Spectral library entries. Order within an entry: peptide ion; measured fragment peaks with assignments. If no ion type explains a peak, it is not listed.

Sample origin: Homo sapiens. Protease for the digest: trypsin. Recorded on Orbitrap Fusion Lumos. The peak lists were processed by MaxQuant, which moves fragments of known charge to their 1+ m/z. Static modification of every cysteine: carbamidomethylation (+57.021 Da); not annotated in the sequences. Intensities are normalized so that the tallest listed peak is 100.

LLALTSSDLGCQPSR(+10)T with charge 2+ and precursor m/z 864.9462
BEGIN PEAKS
185.128   5% internal LA,
199.180   12% a(2),
227.175   25% b(2),
286.175   6% y(2),
298.213   41% b(3),
383.302   10% a(4),
399.261   8% internal LALT,
411.296   3% b(4),
470.261   32% y(4),
598.319   7% y(5),
716.345   6% y(13)^2+,
742.856   7% y(14)-H2O^2+,
758.348   6% y(6),
801.440   4% b(8),
815.371   36% y(7),
928.458   27% y(8),
1043.482   18% y(9),
1130.513   31% y(10),
1199.536   4% y(11)-H2O,
1217.547   71% y(11),
1301.576   6% y(12)-NH3,
1318.594   100% y(12),
1431.686   15% y(13),
1502.710   27% y(14)
END PEAKS
Estimated confidence: confident

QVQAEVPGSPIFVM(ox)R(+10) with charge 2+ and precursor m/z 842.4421
BEGIN PEAKS
228.134   4% b(2),
329.145   6% internal QAE,
339.167   8% b(3)-NH3,
356.194   5% b(3),
410.204   10% b(4)-NH3,
538.260   4% b(5)-H2O,
539.247   5% b(5)-NH3,
556.273   10% b(5),
637.334   4% b(6)-H2O,
638.322   2% b(6)-NH3,
655.341   6% b(6),
788.439   6% y(6),
932.497   4% y(8),
965.544   34% y(9)-CH4SO,
1029.543   100% y(9),
1128.607   11% y(10),
1257.646   4% y(11),
1264.686   2% y(12)-CH4SO,
1328.697   7% y(12),
1456.748   3% y(13)
END PEAKS
Estimated confidence: confident

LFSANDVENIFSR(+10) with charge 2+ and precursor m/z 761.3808
BEGIN PEAKS
120.081   16% imm. F,
185.127   4% y(1),
230.078   3% internal ND,
233.165   34% a(2),
261.160   18% b(2),
272.160   7% y(2),
348.191   9% b(3),
388.147   4% internal SAND,
419.228   12% b(4),
646.358   13% y(5),
775.399   35% y(6),
874.466   25% y(7),
989.493   21% y(8),
1103.533   39% b(10),
1174.576   24% y(10),
1261.605   100% y(11)
END PEAKS
Estimated confidence: confident